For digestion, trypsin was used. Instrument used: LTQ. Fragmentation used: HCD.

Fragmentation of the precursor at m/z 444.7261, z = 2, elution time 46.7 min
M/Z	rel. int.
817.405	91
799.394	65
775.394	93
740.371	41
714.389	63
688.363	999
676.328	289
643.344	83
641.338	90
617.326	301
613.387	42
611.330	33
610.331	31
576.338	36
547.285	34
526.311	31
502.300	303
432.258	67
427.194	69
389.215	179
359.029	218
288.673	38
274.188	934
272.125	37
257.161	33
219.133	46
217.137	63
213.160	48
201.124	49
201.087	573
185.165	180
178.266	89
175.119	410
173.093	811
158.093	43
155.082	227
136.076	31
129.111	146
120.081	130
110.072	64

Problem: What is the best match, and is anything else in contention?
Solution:
1. AEADLDVR - 99%

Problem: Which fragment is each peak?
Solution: 158.093 y1-NH3 | 173.093 a2 | 175.119 y1 | 201.087 b2 | 257.161 y2-NH3 | 272.125 b3 | 274.188 y2 | 389.215 y3 | 502.300 y4 | 617.326 y5 | 688.363 y6 | 799.394 y7-H2O | 817.405 y7